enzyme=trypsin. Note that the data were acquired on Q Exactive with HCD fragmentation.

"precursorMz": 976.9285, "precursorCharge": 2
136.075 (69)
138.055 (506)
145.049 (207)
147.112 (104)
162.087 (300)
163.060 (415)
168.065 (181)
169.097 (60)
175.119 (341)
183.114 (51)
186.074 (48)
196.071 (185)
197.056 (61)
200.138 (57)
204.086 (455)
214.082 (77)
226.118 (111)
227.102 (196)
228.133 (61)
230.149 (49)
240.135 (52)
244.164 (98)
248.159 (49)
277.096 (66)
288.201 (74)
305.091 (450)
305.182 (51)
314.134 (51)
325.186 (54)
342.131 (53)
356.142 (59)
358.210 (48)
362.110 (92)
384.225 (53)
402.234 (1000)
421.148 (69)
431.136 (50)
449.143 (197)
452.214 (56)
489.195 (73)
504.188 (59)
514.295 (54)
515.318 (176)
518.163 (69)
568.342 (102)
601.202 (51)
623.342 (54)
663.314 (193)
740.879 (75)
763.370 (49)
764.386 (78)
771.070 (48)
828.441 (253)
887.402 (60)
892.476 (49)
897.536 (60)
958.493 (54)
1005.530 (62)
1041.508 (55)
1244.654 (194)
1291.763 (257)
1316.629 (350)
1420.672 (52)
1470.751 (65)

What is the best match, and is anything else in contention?
[Carbamidomethyl]-SC[Carbamidomethyl]GSSTPDEFPTDIPGTK (very likely)

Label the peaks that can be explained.
147.112 [y1], 230.149 [y2-H2O], 248.159 [y2], 277.096 [a2], 305.091 [b2], 305.182 [y3], 314.134 [int(TPD)], 342.131 [int(PDE)], 362.110 [b3], 384.225 [y4-H2O], 402.234 [y4], 421.148 [a4], 431.136 [b4-H2O], 449.143 [b4], 489.195 [int(PDEF)], 515.318 [y5], 518.163 [b5-H2O], 828.441 [y8], 958.493 [y9-NH3], 1316.629 [y12]

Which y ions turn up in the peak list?
y1, y2, y3, y4, y5, y8 and y12.